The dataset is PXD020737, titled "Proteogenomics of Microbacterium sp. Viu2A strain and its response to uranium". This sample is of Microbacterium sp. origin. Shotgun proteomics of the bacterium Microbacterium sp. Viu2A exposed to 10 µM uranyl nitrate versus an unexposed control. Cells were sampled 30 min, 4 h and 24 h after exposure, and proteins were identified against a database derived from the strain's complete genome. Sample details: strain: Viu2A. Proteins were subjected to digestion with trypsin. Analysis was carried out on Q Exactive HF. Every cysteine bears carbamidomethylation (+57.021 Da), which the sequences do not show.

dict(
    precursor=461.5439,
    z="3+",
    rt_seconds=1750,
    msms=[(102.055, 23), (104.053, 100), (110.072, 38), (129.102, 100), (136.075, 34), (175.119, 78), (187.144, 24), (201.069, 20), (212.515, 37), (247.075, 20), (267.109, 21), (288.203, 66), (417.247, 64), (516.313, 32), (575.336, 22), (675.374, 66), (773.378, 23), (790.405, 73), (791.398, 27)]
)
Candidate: EHSPDGDEVELR (90%)
Modifications: none | Monoisotopic mass: 1381.6110 Da | Precursor mass error: -0.8 ppm | Backbone bonds with an ion: 5 of 11 | Measured neutral mass: 1381.610 Da
Peak assignments: 102.055 = a1, 110.072 = imm H, 175.119 = y1, 267.109 = b2, 288.203 = y2, 417.247 = y3, 516.313 = y4